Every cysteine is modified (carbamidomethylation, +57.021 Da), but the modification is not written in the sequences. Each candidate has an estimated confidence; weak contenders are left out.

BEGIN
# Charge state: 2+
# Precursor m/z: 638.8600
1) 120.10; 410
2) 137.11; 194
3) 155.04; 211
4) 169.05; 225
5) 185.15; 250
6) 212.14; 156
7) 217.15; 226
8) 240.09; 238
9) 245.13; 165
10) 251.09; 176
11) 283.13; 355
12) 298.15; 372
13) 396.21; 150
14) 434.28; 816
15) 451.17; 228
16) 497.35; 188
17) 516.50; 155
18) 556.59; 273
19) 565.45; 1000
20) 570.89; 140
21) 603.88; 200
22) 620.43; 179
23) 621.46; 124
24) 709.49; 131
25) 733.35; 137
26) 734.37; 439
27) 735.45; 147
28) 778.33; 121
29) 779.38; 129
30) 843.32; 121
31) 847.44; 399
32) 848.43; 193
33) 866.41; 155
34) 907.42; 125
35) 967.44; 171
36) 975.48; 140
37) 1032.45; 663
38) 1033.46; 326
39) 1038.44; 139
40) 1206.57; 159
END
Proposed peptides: {"FPGQLNADLR(+10)K(+8)": "99%"}
PTMs: a heavy SILAC label on R10 and a heavy SILAC label on K11 | Molecular formula: C44[13C]12H91N11[15N]6O16 | Calculated mass: 1275.7054 Da | Error: +0.0 ppm | Matched intensity: 52% | Backbone bonds with an ion: 8 of 10
Assigned peaks: 137.11: y1-H2O; 155.04: y1; 217.15: a2; 245.13: b2; 434.28: y3; 565.45: y10++; 620.43: y5; 734.37: y6; 735.45: y6 13C; 843.32: b8; 847.44: y7; 848.43: y7 13C; 975.48: y8; 1032.45: y9; 1033.46: y9 13C

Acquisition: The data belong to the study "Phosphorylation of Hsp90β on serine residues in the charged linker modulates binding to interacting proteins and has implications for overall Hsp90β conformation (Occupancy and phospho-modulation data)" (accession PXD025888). organism=Homo sapiens. Note that the instrument was Orbitrap Fusion. The fragment scans are low resolution (about ±0.5 m/z).